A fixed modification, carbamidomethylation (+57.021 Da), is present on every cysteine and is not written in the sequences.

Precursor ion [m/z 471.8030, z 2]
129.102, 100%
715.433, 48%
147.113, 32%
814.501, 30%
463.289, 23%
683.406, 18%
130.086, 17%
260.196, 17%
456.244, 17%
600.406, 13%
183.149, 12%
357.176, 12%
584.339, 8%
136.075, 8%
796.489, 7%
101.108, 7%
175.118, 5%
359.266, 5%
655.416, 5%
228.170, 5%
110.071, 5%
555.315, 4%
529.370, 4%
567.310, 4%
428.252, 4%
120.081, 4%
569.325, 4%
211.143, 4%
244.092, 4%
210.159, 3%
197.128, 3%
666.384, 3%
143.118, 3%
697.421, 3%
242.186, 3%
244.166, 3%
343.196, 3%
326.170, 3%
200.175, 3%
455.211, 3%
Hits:
  KVDAGLVIK - confident
Modified residues: none; Error: +0.5 ppm; Organism: Marchantia polymorpha; Neutral mass: 941.591 Da
Fragment annotation: y1-H2O at 129.102 | y7 at 715.433 | y1 at 147.113 | y8 at 814.501 | parent-NH3^2+ at 463.289 | b7 at 683.406 | y1-NH3 at 130.086 | y2 at 260.196 | y6 at 600.406 | DAGL internal at 357.176 | b6 at 584.339 | b8 at 796.489 | a1 at 101.108 | y3 at 359.266 | a7 at 655.416 | b2 at 228.170 | y5 at 529.370 | b6-NH3 at 567.310 | b2-NH3 at 211.143 | DAG internal at 244.092 | b2-H2O at 210.159 | b7-NH3 at 666.384 | y7-H2O at 697.421 | y2-H2O at 242.186 | b3 at 343.196 | b3-NH3 at 326.170 | a2 at 200.175

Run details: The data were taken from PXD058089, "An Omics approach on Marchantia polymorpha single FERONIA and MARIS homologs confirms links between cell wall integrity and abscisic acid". The origin of the sample is Marchantia polymorpha. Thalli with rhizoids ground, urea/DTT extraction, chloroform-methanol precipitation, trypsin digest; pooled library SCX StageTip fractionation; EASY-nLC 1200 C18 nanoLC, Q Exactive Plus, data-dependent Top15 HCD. Conditions of this sample: run type: fraction series; material: thallus with rhizoids; pooled conditions: Tak-1, Tak-2, Mpfer-1, Mpmri-1; extract: strong cation exchange fractionation; fraction: SCX fraction 8. Cleaved with trypsin. How were the spectra acquired? On Q Exactive Plus, using HCD.